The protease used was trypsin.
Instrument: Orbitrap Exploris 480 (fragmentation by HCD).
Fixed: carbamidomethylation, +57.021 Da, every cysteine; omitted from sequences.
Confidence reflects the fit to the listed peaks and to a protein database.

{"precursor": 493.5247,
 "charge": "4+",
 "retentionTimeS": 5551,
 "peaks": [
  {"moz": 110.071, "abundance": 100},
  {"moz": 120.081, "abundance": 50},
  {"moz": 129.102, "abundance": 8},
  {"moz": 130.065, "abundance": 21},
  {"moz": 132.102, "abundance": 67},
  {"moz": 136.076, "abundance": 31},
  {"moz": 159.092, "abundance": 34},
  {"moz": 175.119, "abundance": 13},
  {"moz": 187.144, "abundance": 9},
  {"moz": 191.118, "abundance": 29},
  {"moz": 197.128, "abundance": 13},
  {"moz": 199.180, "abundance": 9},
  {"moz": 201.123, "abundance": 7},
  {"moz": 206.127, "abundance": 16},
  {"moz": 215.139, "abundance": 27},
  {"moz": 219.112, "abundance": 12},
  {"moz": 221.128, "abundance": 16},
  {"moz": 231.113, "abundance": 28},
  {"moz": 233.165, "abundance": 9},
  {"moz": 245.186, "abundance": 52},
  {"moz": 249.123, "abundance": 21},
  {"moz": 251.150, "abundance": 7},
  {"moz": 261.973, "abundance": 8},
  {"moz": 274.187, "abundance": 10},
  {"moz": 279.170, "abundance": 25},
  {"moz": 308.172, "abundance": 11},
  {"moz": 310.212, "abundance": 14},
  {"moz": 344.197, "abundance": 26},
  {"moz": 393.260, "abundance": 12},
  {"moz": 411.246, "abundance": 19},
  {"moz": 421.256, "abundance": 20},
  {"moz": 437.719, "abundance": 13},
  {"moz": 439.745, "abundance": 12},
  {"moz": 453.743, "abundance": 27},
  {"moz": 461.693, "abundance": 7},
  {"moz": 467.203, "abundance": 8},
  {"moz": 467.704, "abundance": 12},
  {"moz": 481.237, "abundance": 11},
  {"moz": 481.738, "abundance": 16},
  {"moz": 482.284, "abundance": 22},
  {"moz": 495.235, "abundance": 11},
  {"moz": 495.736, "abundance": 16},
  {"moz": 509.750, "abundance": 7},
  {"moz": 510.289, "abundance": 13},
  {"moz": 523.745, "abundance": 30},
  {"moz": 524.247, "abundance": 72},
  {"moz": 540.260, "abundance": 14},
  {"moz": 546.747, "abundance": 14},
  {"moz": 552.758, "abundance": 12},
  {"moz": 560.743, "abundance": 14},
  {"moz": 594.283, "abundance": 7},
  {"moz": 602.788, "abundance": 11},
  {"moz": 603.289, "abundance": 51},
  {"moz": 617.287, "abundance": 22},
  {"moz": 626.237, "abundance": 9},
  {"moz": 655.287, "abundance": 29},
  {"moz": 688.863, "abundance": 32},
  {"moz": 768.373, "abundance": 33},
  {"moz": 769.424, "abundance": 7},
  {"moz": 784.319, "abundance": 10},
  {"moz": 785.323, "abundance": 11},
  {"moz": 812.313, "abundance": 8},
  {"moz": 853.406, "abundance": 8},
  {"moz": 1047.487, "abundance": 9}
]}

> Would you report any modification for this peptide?
No, none.

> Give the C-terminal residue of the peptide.
Arginine, written R.

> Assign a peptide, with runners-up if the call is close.
LRLEQEHLLEDIAHVR, probability 99%

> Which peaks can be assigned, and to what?
| m/z | ion |
|---|---|
| 110.071 | Imm-H |
| 175.119 | y1 |
| 206.127 | y3++ |
| 274.187 | y2 |
| 411.246 | y3 |
| 453.743 | b7++ |
| 482.284 | y4 |
| 510.289 | b8++ |
| 688.863 | b11++ |
| 769.424 | b6 |

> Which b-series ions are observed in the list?
b6, b7, b8 and b11.